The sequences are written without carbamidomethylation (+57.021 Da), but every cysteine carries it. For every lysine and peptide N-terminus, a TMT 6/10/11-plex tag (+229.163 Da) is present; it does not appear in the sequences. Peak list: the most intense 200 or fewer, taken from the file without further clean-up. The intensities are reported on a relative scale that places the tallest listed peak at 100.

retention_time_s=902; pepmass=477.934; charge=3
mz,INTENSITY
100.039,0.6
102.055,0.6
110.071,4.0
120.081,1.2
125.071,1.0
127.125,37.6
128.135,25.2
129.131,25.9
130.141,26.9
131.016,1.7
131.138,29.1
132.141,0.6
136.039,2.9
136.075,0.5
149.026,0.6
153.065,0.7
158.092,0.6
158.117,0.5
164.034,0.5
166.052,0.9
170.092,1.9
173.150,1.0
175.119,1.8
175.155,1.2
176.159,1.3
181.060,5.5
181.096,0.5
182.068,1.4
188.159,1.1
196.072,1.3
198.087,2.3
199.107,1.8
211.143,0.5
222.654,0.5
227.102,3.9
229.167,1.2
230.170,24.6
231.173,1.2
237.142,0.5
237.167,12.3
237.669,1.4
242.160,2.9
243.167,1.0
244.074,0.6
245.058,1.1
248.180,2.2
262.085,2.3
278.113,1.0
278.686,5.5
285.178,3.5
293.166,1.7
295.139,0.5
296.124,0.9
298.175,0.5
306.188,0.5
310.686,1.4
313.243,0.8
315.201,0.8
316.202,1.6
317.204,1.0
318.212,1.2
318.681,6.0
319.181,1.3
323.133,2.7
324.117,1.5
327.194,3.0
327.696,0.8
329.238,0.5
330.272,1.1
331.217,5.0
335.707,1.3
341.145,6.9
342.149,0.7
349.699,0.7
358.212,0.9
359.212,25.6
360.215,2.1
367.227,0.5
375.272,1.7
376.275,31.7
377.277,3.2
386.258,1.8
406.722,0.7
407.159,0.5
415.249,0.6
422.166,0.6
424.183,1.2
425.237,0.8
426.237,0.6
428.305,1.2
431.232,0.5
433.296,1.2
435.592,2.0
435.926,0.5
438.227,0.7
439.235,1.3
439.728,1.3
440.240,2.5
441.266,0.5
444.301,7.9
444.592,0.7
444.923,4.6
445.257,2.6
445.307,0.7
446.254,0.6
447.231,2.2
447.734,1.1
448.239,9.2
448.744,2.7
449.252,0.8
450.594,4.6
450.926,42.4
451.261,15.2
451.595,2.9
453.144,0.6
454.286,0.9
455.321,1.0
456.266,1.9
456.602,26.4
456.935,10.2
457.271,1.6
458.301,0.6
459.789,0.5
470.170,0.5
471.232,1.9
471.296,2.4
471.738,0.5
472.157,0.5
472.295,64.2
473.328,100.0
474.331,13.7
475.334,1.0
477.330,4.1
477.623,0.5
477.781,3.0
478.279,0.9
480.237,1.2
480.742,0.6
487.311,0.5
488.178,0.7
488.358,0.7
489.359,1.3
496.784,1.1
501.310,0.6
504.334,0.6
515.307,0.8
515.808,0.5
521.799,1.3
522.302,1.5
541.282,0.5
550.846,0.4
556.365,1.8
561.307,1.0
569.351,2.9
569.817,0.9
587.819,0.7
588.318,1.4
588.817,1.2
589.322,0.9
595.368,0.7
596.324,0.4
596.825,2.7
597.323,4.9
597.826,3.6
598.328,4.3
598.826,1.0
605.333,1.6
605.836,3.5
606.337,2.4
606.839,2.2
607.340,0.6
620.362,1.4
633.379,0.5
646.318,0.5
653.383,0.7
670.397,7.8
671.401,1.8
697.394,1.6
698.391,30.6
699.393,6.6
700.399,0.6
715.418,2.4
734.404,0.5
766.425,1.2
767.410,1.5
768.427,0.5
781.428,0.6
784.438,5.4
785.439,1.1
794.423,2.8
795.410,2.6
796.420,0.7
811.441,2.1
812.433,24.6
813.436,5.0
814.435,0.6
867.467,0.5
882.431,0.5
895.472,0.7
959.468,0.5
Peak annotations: 376.28 [y1] | 473.33 [y2] | 237.17 [y2++] | 620.36 [y3] | 310.69 [y3++] | 734.40 [y4] | 359.21 [b1] | 472.30 [b2] | 569.35 [b3] | 698.39 [b4] | 812.43 [b5] | 959.47 [b6] | 556.37 [y3-CH4SO] | 278.69 [y3-CH4SO++] | 454.29 [b2-H2O] | 794.42 [b5-H2O] | 795.41 [b5-NH3] | 895.47 [b6-CH4SO] | 331.22 [a1] | 444.30 [a2] | 670.40 [a4] | 784.44 [a5] | 456.60 [p-CH4SO+++] | 199.11 [internal PE-CO] | 211.14 [internal LP] | 227.10 [internal PE] | 262.09 [internal NM[+15.9949]] | 323.13 [internal PEN-H2O] | 341.15 [internal PEN] | 488.18 [internal PENM[+15.9949]] | 102.06 [immonium E] | 230.17 [whole tag] | 127.13 [tag reporter] | 128.14 [tag reporter] | 129.13 [tag reporter] | 130.14 [tag reporter] | 131.14 [tag reporter] | 132.14 [tag reporter isotope] | 231.17 [whole tag isotope] | 237.67 [y2++ isotope] | 342.15 [internal PEN isotope] | 360.22 [b1 isotope] | 377.28 [y1 isotope] | 456.94 [p-CH4SO+++ isotope] | 457.27 [p-CH4SO+++ 2nd isotope] | 474.33 [y2 isotope] | 475.33 [y2 2nd isotope] | 671.40 [a4 isotope] | 699.39 [b4 isotope] | 700.40 [b4 2nd isotope] | 785.44 [a5 isotope] | 796.42 [b5-NH3 isotope] | 813.44 [b5 isotope] | 814.44 [b5 2nd isotope]
Proposed peptide: ELPENM[+15.9949]PK
Estimated probability: 99%
Elemental formula: C57[13C]8H108N12[15N]2O19S
Share of listed intensity explained: 70%
Source protein: Decorin (DCN, P28675)
Location: 141-148
Observed mass: 1430.780 Da
Order not shown by the fragments: none

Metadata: This one is from Gallus gallus. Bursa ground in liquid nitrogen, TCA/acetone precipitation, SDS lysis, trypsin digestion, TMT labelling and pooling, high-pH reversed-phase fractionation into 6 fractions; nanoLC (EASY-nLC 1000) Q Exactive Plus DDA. Sample conditions: strain: specific-pathogen-free chicken; material: bursa of Fabricius; fraction: 8. Protease: trypsin. The fragmentation method was HCD, and the measurements were made on Q Exactive Plus.